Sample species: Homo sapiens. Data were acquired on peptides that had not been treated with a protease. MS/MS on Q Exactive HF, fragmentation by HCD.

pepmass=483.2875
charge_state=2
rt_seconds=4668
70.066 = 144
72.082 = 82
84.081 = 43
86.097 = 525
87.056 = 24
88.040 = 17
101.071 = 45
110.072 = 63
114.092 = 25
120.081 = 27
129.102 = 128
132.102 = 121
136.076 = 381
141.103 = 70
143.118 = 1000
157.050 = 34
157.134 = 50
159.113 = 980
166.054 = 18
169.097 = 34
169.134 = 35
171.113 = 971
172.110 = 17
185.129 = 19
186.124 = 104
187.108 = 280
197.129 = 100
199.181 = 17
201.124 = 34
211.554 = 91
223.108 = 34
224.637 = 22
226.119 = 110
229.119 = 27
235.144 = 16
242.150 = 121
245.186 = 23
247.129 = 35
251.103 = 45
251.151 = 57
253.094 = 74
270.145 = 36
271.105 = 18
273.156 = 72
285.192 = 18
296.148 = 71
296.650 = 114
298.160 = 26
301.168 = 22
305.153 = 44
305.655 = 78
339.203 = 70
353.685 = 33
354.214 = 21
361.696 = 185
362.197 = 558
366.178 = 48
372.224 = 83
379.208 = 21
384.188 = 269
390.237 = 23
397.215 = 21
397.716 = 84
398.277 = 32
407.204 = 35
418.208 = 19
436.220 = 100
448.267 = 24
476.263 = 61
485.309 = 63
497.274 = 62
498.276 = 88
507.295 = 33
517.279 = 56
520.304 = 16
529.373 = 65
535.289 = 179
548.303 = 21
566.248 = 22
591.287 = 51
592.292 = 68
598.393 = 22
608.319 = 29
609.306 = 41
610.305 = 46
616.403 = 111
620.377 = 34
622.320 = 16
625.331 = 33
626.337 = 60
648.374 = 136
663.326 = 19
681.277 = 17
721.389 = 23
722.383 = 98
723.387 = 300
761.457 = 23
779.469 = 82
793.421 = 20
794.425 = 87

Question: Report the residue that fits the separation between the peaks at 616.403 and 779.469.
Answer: A residue mass of 163.063, that of tyrosine (Y), matches the observed gap of 163.066.

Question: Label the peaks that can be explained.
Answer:
y1	132.102
y2	245.186
y5	529.373
y6	616.403
y7	779.469
y7++	390.237
b2	187.108
b6	622.320
b7	721.389
y1-H2O	114.092
y6-H2O	598.393
y7-H2O	761.457
b2-H2O	169.097
a2	159.113
int. SGK	273.156
int. GKV	285.192
int. SGKV	372.224
int. GKVL	398.277
int. YSGK	436.220
imm V	72.082
imm K-NH3	84.081
imm L/I	86.097
imm Y	136.076

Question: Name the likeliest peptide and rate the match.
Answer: {"SVYSGKVLL": 0.99}
Probably co-isolated: GLAPQIHDL (2+), giving b2 171.113, b3 242.150, y2 247.129, b4 339.203, y3 384.188, y4 497.274, y5 625.331, y6 722.383, y7 793.421